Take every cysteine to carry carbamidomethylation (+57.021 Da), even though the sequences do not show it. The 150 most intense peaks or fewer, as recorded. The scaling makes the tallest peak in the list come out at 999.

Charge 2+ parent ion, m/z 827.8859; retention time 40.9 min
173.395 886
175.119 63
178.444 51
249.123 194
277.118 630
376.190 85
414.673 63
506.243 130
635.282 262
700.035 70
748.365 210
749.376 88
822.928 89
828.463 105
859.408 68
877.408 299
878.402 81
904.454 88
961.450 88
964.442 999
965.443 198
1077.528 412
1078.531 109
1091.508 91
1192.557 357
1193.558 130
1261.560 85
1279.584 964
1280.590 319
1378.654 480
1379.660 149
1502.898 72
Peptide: FEVSDLSEIEAEMR (confidence 0.99)
Chemical formula: C70H111N17O27S | Mass error: +1.0 ppm | Intensity explained: 77% | Cleavages seen: 10 of 13 | From protein: Threonine--tRNA ligase (thrZ, A0A0D8FXE8) | Residues: 109-122 | Species: Ferrimicrobium acidiphilum | Precursor neutral mass: 1653.757 Da | Residues the ladder does not order: F1-E2, A11-M13
Ions assigned: y1 175.119; a2 249.123; b2 277.118; b3 376.190; y4 506.243; y5 635.282; y6 748.365; y7-H2O 859.408; y7 877.408; y8 964.442; y8+i 965.443; y9 1077.528; y9+i 1078.531; y10 1192.557; y10+i 1193.558; y11 1279.584; y11+i 1280.590; y12 1378.654; y12+i 1379.660

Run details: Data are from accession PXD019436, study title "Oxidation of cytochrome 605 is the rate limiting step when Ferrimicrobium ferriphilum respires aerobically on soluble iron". The analysed material came from Ferrimicrobium acidiphilum DSM 19497. Sample details: run type: fraction series; strain: DSM 19497; material: cells; fraction: basic reverse phase fraction 06. Enzyme used for proteolysis: trypsin. The instrument in this experiment was Orbitrap Fusion; ions were fragmented by HCD.